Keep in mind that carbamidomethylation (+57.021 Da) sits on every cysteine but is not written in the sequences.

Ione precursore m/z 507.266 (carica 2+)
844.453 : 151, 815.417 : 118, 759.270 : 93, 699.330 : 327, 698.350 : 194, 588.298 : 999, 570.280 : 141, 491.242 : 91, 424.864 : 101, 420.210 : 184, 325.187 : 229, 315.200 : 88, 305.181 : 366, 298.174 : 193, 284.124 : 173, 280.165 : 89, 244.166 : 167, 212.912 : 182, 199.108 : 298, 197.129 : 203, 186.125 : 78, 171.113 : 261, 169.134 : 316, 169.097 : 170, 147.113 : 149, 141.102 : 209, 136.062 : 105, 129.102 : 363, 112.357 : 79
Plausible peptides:
* TPVQPADTGK	0.99
Modifications: none
Calculated mass: 1012.5189 Da
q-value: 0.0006
Observed mass: 1012.517 Da
Order taken from the database: T1-P2, T8-G9
Identified fragments: 129.102 (y1-H2O); 141.102 (internal-PA-CO); 147.113 (y1); 169.097 (internal-PA); 169.134 (internal-PV-CO); 171.113 (a2); 186.125 (y2-H2O); 197.129 (internal-PV); 199.108 (b2); 280.165 (b3-H2O); 284.124 (internal-PAD); 298.174 (b3); 305.181 (y3); 325.187 (internal-PVQ); 420.210 (y4); 491.242 (y5); 570.280 (y6-H2O); 588.298 (y6); 698.350 (y7-H2O); 699.330 (y7-NH3); 815.417 (y8)

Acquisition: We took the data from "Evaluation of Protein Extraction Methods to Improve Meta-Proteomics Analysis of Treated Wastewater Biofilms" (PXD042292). The study compares protein extraction methods for metaproteomics of reclaimed water biofilms. Six methods (B-PER, RIPA, PreOmics, SDS, AllPrep, Urea) were tested on a mixed culture of four bacteria, and the best four were then applied to non-chlorinated and chlorinated treated wastewater effluent biofilms. Proteolysis was carried out with trypsin. Data acquired on Q Exactive HF.